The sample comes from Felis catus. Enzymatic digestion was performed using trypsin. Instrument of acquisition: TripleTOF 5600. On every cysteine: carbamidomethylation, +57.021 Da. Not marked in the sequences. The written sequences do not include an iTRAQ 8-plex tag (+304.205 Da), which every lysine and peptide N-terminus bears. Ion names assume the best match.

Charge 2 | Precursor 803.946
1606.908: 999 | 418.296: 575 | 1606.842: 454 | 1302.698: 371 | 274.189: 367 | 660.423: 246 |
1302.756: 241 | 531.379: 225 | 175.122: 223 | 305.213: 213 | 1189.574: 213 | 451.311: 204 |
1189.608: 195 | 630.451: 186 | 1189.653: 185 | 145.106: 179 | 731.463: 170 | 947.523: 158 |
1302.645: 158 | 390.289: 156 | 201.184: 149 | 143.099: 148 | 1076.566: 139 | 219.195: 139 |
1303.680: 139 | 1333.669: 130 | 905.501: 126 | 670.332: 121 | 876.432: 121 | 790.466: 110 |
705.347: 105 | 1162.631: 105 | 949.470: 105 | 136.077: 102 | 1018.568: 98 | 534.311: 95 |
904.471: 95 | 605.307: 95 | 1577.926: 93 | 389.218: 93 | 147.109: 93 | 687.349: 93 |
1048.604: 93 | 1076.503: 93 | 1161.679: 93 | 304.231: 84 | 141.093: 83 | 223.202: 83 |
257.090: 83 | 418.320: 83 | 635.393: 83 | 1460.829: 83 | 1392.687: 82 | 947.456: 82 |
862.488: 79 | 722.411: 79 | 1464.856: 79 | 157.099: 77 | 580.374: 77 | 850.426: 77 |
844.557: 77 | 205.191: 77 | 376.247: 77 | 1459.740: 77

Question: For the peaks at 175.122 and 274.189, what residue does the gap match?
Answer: They sit 99.067 apart, and that matches valine (V) (residue mass 99.068).

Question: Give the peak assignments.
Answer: 175.12 y1; 274.19 y2; 389.22 y3; 876.43 y8; 1076.50 y10; 1189.61 y11; 418.30 b1; 531.38 b2; 660.42 b3; 731.46 b4; 844.56 b5; 1606.91 prec; 305.21 intact tag

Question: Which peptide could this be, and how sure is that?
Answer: ILEALASSEDVR
Confidence: 0.99

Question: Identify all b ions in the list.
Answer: b1, b2, b3, b4 and b5.

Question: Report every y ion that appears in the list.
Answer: y1, y2, y3, y8, y10 and y11.

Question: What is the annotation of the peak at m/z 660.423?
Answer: m/z 660.423 is identified as b3, representing the first 3 residues (ILE), charge 1+.

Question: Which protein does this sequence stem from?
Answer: Leucyl and cystinyl aminopeptidase (LNPEP, A0ABI7WLQ8), residues 897 to 908.